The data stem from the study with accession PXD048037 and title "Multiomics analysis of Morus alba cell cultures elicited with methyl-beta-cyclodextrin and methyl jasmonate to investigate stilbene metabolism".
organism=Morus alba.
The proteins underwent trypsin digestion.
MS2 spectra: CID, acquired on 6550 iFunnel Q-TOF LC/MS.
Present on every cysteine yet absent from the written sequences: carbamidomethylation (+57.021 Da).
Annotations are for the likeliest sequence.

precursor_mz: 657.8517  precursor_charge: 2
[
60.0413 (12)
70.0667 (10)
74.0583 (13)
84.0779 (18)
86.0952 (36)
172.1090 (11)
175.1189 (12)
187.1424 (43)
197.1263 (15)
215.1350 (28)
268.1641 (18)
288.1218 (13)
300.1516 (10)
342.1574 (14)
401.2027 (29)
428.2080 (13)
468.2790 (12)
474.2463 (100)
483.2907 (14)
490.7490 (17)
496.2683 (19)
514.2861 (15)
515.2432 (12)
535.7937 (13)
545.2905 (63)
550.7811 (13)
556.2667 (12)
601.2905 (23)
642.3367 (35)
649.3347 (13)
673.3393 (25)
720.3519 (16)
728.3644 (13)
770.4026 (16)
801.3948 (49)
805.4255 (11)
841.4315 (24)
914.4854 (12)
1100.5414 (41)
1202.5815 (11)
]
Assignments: 175.1189 y1 | 474.2463 y4 | 545.2905 y5 | 673.3393 y6 | 801.3948 y7 | 914.4854 y8 | 1100.5414 y10 | 550.7811 y10^2+ | 215.1350 b2 | 401.2027 b4 | 514.2861 b5 | 642.3367 b6 | 770.4026 b7 | 841.4315 b8 | 197.1263 b2-H2O | 268.1641 b3-H2O | 496.2683 b5-H2O | 187.1424 a2 | 649.3347 precursor-NH3^2+ | 300.1516 int ADL | 70.0667 immonium P | 74.0583 immonium T | 86.0952 immonium L/I
Peptide call: ITADLQQAPAMR
ID confidence: fairly confident
Elemental formula: C55H95N17O18S; Calculated mass: 1313.6762 Da; Precursor mass error: +9.6 ppm; Share of listed intensity explained: 73%; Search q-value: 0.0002; Source protein: Protein FLX-like 1 (L484_017501, W9R1J6); Location: 167-178